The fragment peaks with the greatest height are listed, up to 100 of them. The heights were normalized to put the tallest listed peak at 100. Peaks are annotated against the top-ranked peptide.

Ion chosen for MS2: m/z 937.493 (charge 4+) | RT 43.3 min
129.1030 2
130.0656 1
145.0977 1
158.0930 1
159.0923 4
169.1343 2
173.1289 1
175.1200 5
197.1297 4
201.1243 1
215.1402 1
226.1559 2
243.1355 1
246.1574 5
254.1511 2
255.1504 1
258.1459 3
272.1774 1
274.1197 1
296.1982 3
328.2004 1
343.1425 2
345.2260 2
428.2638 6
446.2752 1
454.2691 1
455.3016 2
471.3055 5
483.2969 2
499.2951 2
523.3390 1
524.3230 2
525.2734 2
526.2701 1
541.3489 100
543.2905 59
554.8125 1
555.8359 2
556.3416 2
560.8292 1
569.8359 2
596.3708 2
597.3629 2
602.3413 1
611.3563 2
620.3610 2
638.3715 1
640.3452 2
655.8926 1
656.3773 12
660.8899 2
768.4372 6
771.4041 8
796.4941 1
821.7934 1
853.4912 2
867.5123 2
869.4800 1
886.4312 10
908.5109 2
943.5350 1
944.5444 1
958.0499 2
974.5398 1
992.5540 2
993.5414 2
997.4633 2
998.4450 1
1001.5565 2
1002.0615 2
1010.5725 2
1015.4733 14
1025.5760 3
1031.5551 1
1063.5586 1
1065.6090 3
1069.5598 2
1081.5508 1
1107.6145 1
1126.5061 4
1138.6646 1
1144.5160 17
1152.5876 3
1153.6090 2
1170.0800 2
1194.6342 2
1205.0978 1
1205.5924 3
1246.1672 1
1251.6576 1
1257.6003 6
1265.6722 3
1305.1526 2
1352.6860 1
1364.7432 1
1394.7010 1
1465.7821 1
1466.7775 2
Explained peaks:
175.1200	y_1+ +R
246.1574	y_2+ +A
345.2260	y_3+ +V
541.3489	y_5+ +PV
656.3773	y_6+ +D
771.4041	y_7+ +D
886.4312	y_8+ +D
1015.4733	y_9+ +E
1144.5160	y_10+ +E
1257.6003	y_11+ +L
1205.0978	y_21++
1305.1526	y_23++ +TV
428.2638	b_4+
543.2905	b_5+ +D
640.3452	b_6+ +P
768.4372	b_7+ +K
869.4800	b_8+ +T
1025.5760	b_10+ +GV
1138.6646	b_11+ +L
569.8359	b_11++
620.3610	b_12++ +T
908.5109	b_17++
958.0499	b_18++ +V
1001.5565	b_19++ +S
1065.6090	b_20++ +K
158.0930	y_1-NH3+
328.2004	y_3-NH3+
524.3230	y_5-NH3+
638.3715	y_6-H2O+
997.4633	y_9-H2O+
998.4450	y_9-NH3+
1126.5061	y_10-H2O+
1352.6860	y_24-H2O++
254.1511	b_3-H2O+
526.2701	b_5-NH3+
560.8292	b_11-H2O++
611.3563	b_12-H2O++
660.8899	b_13-H2O++
992.5540	b_19-H2O++
145.0977	a_2+
169.1343	int. PV-CO
173.1289	int. TV-CO
197.1297	int. PV
201.1243	int. TV
215.1402	int. LT
226.1559	int. PK
243.1355	int. LE
258.1459	int. TGV
274.1197	int. SW
296.1982	int. PVV
471.3055	int. RVSK
483.2969	int. PKTGV
159.0923	imm. W
1002.0615	b_19++ M+1
1205.5924	y_21++ M+1
What it could be:
- ATVRDPKTGVLTVASYRVSKSSWLEEDDDPVVAR: 0.99
Chemical formula: C163H264N46O55 | Share of listed intensity explained: 83% | Cleavages seen: 23 of 33 | Protein match: Prolyl 4-hydroxylase subunit alpha-2 (P4HA2, O15460) | Organism: Homo sapiens | Observed mass: 3745.943 Da | Residues the ladder does not order: A1-R4, G9-V10, A14-R17, S21-W23, P30-V31

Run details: Species sampled: Homo sapiens. Protease: trypsin. Precursor fragmentation: HCD.